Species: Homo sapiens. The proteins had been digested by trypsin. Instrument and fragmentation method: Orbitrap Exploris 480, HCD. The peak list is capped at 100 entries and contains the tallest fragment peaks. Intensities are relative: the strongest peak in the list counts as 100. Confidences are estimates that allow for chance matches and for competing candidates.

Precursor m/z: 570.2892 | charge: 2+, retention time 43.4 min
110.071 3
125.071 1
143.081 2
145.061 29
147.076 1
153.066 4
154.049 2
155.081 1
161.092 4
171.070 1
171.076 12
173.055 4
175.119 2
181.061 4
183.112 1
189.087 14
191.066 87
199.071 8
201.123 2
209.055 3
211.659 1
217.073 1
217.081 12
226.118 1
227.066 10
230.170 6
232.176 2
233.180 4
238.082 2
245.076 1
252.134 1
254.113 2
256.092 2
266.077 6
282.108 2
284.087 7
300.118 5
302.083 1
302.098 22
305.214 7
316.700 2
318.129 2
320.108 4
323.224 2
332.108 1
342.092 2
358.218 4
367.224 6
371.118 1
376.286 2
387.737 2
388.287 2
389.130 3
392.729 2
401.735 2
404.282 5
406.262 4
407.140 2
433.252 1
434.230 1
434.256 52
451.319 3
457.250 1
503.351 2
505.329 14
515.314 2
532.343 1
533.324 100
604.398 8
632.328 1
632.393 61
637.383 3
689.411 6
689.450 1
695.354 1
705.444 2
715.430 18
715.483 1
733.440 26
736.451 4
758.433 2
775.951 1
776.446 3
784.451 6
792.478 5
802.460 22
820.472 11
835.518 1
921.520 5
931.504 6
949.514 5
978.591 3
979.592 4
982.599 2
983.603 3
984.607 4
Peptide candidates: {"(tmtpro)-EVVTSEDG": 0.99}
Share of listed intensity explained: 75% | Cleavages seen: 6 of 7 | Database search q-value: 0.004 | Termini: one end was not made by the enzyme | Order taken from the database: D7-G8
Interpreted peaks: b2 = 533.324; y2 = 191.066; b3 = 632.393; b1 = 434.256; b4 = 733.440; y3-H2O = 302.098; b5-H2O = 802.460; b4-H2O = 715.430; int. TS = 189.087; a2 = 505.329; int. TS-H2O = 171.076; int. SE = 217.081; b5 = 820.472; int. ED-H2O = 227.066; int. SE-H2O = 199.071; a3 = 604.398; intact tag = 305.214; b6-H2O = 931.504; b6 = 949.514; a6 = 921.520; int. TSE-H2O = 300.118; a5 = 792.478; a1 = 406.262; y2-H2O = 173.055; int. TS-CO = 161.092; y3 = 320.108; y4-H2O = 389.130; y4 = 407.140; int. VT = 201.123; b2-H2O = 515.314; a4 = 705.444; int. TSE = 318.129; int. VT-H2O = 183.112; int. SED = 332.108; int. ED = 245.076